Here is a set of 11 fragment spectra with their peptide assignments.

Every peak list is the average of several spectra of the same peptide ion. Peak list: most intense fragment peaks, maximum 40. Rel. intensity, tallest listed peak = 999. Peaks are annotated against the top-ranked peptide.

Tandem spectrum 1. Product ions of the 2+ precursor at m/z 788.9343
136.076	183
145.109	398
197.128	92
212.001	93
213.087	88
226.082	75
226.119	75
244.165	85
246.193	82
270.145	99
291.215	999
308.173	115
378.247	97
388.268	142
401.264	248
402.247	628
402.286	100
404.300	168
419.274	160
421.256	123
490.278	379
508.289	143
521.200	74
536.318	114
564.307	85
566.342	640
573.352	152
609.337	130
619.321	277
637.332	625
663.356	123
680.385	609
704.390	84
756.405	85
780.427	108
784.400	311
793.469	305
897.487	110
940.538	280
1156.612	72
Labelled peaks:
y1: 291.215
y2: 419.274
y3: 566.342
y4: 680.385
y5: 793.469
y6: 940.538
y8: 1156.612
b1: 308.173
b2: 421.256
b3: 508.289
b4: 637.332
b5: 784.400
b6: 897.487
y2-H2O: 401.264
y2-NH3: 402.247
y4-NH3: 663.356
b3-H2O: 490.278
b4-H2O: 619.321
a4: 609.337
a5: 756.405
precursor-NH3²⁺: 780.427
imm. Y: 136.076
tag ion: 145.109
Possible identities:
1. (itraq4)-YLSEFLNFQK(itraq4), 99%
Formula: C70[13C]6H113N15[15N]2O19
Explained intensity: 81%
Order not shown by the fragments: none

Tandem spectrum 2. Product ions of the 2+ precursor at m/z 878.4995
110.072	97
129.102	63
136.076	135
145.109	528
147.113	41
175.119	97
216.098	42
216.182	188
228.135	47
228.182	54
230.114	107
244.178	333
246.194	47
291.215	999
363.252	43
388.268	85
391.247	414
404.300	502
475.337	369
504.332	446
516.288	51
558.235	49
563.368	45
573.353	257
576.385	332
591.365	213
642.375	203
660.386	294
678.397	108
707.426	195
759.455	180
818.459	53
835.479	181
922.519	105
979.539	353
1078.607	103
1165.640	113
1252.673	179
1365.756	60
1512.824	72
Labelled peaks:
y1: 291.215
y2: 404.300
y3: 475.337
y4: 576.385
y5: 707.426
y6: 835.479
y7: 922.519
y8: 979.539
y9: 1078.607
y10: 1165.640
y11: 1252.673
y12: 1365.756
y13: 1512.824
b1: 244.178
b2: 391.247
b3: 504.332
b4: 591.365
b5: 678.397
y6-NH3: 818.459
b4-H2O: 573.353
b5-H2O: 660.386
b6-H2O: 759.455
a1: 216.182
a2: 363.252
a4: 563.368
internal-SQ: 216.098
tag ion: 145.109
Possible identities:
1. (itraq4)-VFLSSVGSQMTAIK(itraq4), 99%
Formula: C73[13C]6H134N18[15N]2O22S
Explained intensity: 86%
Source protein: High molecular weight rhoptry protein 3 (RhopH3, Q8I395)
Residues: 187-200
Order not shown by the fragments: none

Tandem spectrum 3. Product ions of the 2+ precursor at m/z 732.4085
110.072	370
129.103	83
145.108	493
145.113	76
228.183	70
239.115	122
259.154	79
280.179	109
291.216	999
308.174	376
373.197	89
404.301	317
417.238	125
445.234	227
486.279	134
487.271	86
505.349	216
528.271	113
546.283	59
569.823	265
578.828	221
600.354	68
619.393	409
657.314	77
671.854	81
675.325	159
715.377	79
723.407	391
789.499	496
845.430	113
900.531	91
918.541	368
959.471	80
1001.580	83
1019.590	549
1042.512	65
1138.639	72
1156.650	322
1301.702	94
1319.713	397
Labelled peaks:
y1: 291.216
y2: 404.301
y3: 505.349
y4: 619.393
y6: 789.499
y7: 918.541
y8: 1019.590
y9: 1156.650
y9²⁺: 578.828
b1: 308.174
b2: 445.234
b3: 546.283
b4: 675.325
b6: 845.430
b7: 959.471
y7-H2O: 900.531
y8-H2O: 1001.580
y9-H2O: 1138.639
y9-H2O²⁺: 569.823
b3-H2O: 528.271
b4-H2O: 657.314
b8-H2O: 1042.512
a1: 280.179
a2: 417.238
precursor-H2O²⁺: 723.407
internal-HT: 239.115
imm. H: 110.072
tag ion: 145.108
Possible identities:
1. (itraq4)-YHTEGINTLK(itraq4), 99%
Formula: C60[13C]6H106N16[15N]2O19
Explained intensity: 85%
Order not shown by the fragments: G5-I6

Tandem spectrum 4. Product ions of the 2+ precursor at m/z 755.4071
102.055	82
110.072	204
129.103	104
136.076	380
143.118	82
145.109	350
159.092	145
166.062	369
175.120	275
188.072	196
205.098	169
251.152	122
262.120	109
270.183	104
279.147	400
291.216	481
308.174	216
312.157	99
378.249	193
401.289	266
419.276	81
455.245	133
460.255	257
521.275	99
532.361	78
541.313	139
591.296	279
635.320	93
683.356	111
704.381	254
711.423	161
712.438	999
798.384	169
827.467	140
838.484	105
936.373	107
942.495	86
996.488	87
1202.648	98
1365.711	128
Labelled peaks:
y1: 175.120
y3: 401.289
y6: 712.438
y7: 827.467
y8: 942.495
y10: 1202.648
b1: 308.174
b2: 455.245
b4: 683.356
b5: 798.384
internal-DPV: 312.157
imm. Y: 136.076
tag ion: 145.109
Possible identities:
1. (itraq4)-YFIDDPVDIIR, 99%
Formula: C68[13C]3H108N15[15N]O20
Explained intensity: 42%
Order not shown by the fragments: P6-D8

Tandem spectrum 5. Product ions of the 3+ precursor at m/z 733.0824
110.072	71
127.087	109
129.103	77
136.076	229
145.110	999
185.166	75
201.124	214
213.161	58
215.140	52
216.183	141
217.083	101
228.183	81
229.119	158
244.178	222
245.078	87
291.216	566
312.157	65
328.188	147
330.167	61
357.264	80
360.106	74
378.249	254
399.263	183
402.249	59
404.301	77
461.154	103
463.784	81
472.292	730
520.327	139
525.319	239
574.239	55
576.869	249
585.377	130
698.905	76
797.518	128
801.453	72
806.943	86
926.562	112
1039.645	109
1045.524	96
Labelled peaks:
y1: 291.216
y2: 378.249
y3: 525.319
y4: 797.518
y4²⁺: 399.263
y5: 926.562
y5²⁺: 463.784
y6: 1039.645
y6²⁺: 520.327
y7²⁺: 576.869
y9²⁺: 698.905
y11²⁺: 806.943
b1: 244.178
b2: 357.264
b3: 472.292
b4: 585.377
b6: 801.453
b8: 1045.524
a1: 216.183
internal-LD-CO: 201.124
internal-IT: 215.140
internal-TD: 217.083
internal-LD: 229.119
internal-DE: 245.078
internal-DIT-H2O: 312.157
internal-DIT: 330.167
internal-DED: 360.106
internal-EK(itraq4): 402.249
internal-TDED: 461.154
tag ion: 145.110
Possible identities:
1. (itraq4)-VLDITDEDILEK(itraq4)FSK(itraq4), 99%
Formula: C91[13C]9H165N20[15N]3O31
Explained intensity: 85%
Order not shown by the fragments: T5-D6, E7-D8

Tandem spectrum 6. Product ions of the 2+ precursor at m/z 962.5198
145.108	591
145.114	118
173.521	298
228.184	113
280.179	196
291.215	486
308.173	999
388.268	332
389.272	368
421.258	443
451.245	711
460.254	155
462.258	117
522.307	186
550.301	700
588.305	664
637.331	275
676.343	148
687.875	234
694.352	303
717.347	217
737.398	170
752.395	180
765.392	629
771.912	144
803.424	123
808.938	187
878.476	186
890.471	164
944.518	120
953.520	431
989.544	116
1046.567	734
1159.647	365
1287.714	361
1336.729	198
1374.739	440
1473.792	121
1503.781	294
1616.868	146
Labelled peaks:
y1: 291.215
y2: 451.245
y3: 588.305
y4: 717.347
y5: 989.544
y6: 1046.567
y7: 1159.647
y9: 1287.714
y10: 1374.739
y10²⁺: 687.875
y11: 1503.781
y11²⁺: 752.395
y12: 1616.868
y12²⁺: 808.938
b1: 308.173
b2: 421.258
b3: 550.301
b4: 637.331
b5: 694.352
b6: 765.392
b7: 878.476
b10: 1336.729
b11: 1473.792
b11²⁺: 737.398
b5-H2O: 676.343
a1: 280.179
a3: 522.307
precursor-H2O²⁺: 953.520
tag ion: 145.108
Possible identities:
1. (itraq4)-YIESGALGK(itraq4)EHC(cam)K(itraq4), 99%
Formula: C76[13C]9H138N21[15N]3O24S
Explained intensity: 84%
Order not shown by the fragments: none

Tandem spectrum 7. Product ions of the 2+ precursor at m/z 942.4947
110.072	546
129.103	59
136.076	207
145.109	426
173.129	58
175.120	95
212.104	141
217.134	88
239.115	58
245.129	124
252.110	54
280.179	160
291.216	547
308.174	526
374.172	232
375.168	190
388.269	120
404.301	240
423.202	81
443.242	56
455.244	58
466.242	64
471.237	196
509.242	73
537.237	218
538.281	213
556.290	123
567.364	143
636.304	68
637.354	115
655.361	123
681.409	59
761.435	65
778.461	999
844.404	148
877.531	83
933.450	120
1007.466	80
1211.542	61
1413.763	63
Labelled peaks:
y1: 291.216
y2: 404.301
y3: 567.364
y4: 681.409
y5: 778.461
y6: 877.531
y10: 1413.763
b1: 308.174
b2: 471.237
b5: 844.404
b6: 1007.466
y5-NH3: 761.435
a1: 280.179
a2: 443.242
internal-PN: 212.104
internal-PF-CO: 217.134
internal-PF: 245.129
internal-PFE: 374.172
internal-PNY: 375.168
internal-YPFE: 537.237
internal-PFEYV: 636.304
imm. Y: 136.076
tag ion: 145.109
Possible identities:
1. (itraq4)-YYPFEYVPNYIK(itraq4), 99%
Formula: C89[13C]6H130N16[15N]2O22
Explained intensity: 71%
Order not shown by the fragments: P3-E5

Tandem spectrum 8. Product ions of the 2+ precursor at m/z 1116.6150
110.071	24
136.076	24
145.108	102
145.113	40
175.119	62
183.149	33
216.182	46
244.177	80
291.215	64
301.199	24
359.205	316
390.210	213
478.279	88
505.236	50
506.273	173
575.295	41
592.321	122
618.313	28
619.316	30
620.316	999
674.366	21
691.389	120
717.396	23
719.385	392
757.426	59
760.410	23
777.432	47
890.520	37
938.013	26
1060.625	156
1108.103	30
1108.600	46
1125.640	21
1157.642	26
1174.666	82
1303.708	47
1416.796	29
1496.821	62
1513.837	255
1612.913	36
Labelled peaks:
y1: 175.119
y3: 390.210
y4: 505.236
y5: 777.432
y6: 890.520
y8: 1060.625
y9: 1174.666
y10: 1303.708
y11: 1416.796
y12: 1513.837
y12²⁺: 757.426
y13: 1612.913
b1: 244.177
b2: 359.205
b3: 506.273
b4: 620.316
b5: 719.385
y5-NH3: 760.410
y9-NH3: 1157.642
y12-NH3: 1496.821
a1: 216.182
a3: 478.279
a4: 592.321
a5: 691.389
precursor-NH3²⁺: 1108.103
tag ion: 145.108
precursor-NH3²⁺ isotope: 1108.600
Possible identities:
1. (itraq4)-VDFNVPIENGIIK(itraq4)DTNR, 99%
Formula: C93[13C]6H162N26[15N]2O30
Explained intensity: 90%
Source protein: Phosphoglycerate kinase (PGK, P27362)
Residues: 23-39
Order not shown by the fragments: G10-I11, T15-N16

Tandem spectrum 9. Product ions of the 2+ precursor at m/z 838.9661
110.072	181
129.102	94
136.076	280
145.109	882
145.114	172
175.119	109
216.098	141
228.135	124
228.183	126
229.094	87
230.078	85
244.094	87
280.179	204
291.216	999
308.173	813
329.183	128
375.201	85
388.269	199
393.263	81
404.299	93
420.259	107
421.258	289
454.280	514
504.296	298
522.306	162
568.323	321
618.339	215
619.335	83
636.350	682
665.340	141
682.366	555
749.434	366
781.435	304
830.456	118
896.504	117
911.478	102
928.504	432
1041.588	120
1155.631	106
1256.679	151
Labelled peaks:
y1: 291.216
y2: 454.280
y3: 568.323
y4: 682.366
y5: 781.435
y6: 928.504
y7: 1041.588
y8: 1155.631
y9: 1256.679
b1: 308.173
b2: 421.258
b3: 522.306
b4: 636.350
b5: 749.434
b6: 896.504
y4-NH3: 665.340
y6-NH3: 911.478
b3-H2O: 504.296
b4-H2O: 618.339
a1: 280.179
a2: 393.263
precursor-NH3²⁺: 830.456
internal-TN: 216.098
internal-NI: 228.135
internal-NN: 229.094
internal-ITN: 329.183
internal-NIF: 375.201
imm. Y: 136.076
tag ion: 145.109
b4-H2O isotope: 619.335
Possible identities:
1. (itraq4)-YITNIFVNNYK(itraq4), 99%
Formula: C74[13C]6H121N17[15N]2O20
Explained intensity: 88%
Order not shown by the fragments: none

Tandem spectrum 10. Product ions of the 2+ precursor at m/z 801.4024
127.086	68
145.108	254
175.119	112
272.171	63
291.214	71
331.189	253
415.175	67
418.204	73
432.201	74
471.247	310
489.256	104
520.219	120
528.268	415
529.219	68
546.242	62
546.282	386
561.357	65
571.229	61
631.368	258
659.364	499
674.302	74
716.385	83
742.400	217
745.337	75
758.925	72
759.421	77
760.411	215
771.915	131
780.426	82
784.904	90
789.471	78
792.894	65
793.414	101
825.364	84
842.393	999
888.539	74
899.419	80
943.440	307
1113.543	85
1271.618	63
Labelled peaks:
y1: 175.119
y2: 272.171
y3: 432.201
y4: 546.242
y5: 674.302
y6: 745.337
y7: 842.393
y8: 943.440
y10: 1113.543
y12: 1271.618
b1: 331.189
b3: 489.256
b4: 546.282
b5: 659.364
b6: 760.411
y3-NH3: 415.175
y4-NH3: 529.219
y7-NH3: 825.364
b3-H2O: 471.247
b4-H2O: 528.268
b6-H2O: 742.400
a5: 631.368
precursor-NH3²⁺: 792.894
internal-PAQNC(cam): 571.229
tag ion: 145.108
Possible identities:
1. (itraq4)-WASGLTPAQNC(cam)PR, 99%
Formula: C66[13C]3H108N21[15N]O20S
Explained intensity: 80%
Order not shown by the fragments: A2-S3

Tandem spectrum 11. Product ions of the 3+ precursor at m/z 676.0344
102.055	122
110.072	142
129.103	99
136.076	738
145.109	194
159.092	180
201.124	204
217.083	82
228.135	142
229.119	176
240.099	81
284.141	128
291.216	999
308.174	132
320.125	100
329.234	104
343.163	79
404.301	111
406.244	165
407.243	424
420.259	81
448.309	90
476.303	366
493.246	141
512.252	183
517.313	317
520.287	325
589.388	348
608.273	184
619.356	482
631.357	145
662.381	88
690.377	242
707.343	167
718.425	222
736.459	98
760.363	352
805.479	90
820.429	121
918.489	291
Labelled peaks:
y1: 291.216
y2: 406.244
y3: 520.287
y4: 619.356
y5: 718.425
b1: 308.174
b2: 407.243
b4: 690.377
b6: 918.489
a3: 476.303
a4: 662.381
internal-ID-CO: 201.124
internal-IN: 228.135
internal-ID: 229.119
internal-PW: 284.141
internal-DIN: 343.163
internal-PWID: 512.252
imm. Y: 136.076
imm. W: 159.092
tag ion: 145.109
Possible identities:
1. (itraq4)-YVPWIDINYVVNDK(itraq4), 99%
Formula: C91[13C]6H144N20[15N]2O25
Explained intensity: 66%
Order not shown by the fragments: P3-W4, I5-D6, I7-Y9

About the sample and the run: The origin of the sample is Plasmodium falciparum. Fragmented by HCD.